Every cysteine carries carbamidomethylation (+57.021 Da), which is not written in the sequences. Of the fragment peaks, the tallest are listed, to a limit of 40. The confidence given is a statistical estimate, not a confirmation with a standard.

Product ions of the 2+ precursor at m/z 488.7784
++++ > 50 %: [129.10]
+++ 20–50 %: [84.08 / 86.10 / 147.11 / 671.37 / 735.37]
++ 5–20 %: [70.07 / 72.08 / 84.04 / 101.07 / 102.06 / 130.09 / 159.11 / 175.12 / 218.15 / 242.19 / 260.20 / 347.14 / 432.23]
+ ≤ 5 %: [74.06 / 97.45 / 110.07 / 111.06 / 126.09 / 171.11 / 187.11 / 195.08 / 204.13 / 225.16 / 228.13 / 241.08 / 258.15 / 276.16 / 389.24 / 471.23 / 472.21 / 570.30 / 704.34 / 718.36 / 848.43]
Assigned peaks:
* 147.11 = y1 +K
* 276.16 = y2 +E
* 389.24 = y3 +I
* 735.37 = y6 +AQM(+15.99)
* 432.23 = y7^2 +K
* 242.19 = b2 +LK
* 129.10 = y1-18
* 130.09 = y1-17
* 258.15 = y2-18
* 671.37 = y6-64
* 225.16 = b2-17
* 570.30 = b5-18
* 347.14 = int AQM(+15.99)
* 84.04 = E-18 immonium
* 84.08 = K-17 immonium
* 86.10 = L/I immonium
* 101.07 = Q immonium
* 102.06 = E immonium
Proposed sequence: LKAQM(+15.99)IEK (confidence 99%)
PTMs: oxidation on M5
Error: -0.1 ppm
Intensity explained: 73%
Protein's organism: Mus musculus
Residues whose order the peaks leave open: A3-M5

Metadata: The sample was prepared from Mus musculus. Recorded for this sample: material: whole brain lysate immunoprecipitate; treatment: control IgG IP; extract: gel plug in-gel tryptic digest. Digestion was done with trypsin. Instrument = Q Exactive Plus; fragmentation = HCD.